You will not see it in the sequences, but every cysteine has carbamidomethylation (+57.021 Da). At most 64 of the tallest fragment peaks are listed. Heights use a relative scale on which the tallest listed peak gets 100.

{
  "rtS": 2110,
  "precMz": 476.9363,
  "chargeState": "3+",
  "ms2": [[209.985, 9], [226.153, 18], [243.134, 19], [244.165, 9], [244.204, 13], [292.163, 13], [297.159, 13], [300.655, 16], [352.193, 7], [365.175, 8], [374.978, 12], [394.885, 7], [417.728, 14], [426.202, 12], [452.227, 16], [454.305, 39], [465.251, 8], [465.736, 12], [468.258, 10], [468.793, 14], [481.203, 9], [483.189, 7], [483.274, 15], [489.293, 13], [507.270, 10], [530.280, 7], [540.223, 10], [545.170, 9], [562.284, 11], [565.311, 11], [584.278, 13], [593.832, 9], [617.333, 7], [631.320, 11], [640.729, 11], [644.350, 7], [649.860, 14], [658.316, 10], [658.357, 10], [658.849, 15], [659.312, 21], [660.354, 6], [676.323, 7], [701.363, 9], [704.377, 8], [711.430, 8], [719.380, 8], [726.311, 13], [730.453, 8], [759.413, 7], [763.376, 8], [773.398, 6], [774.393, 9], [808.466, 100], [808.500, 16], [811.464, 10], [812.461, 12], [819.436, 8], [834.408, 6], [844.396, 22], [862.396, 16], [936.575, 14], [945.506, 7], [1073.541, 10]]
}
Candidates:
  LESYKPAWPLPK	0.99
Formula: C70H105N15O17 | Monoisotopic mass: 1427.7813 Da | Cleavages seen: 7 of 11 | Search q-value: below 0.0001 | From protein: phosphoserine transaminase (serC, Q57BJ3) | Location: 215-226 | Residues the ladder does not order: S3-Y4, A7-W8, P9-L10, P11-K12
Fragment assignments: y2 (244.165) | y4 (454.305) | y6 (711.430) | y7 (808.466) | y8 (936.575) | y8^2 (468.793) | y10^2 (593.832) | y11^2 (658.357) | b2 (243.134) | b6-17 (701.363) | int PAWP (452.227) | int AWPL (468.258) | int KPAW (483.274) | int PAWPL (565.311)

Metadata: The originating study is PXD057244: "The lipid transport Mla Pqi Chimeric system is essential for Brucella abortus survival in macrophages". Sample: Brucella abortus. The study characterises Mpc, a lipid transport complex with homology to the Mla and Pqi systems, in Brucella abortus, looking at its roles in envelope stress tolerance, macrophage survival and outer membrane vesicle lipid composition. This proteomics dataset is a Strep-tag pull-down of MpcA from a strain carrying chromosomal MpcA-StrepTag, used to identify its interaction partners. Recorded for this sample: material: cell lysate; extract: Strep-tag affinity pull-down of MpcA (MagStrep XT beads). Cleaved with trypsin. Acquired on timsTOF Pro.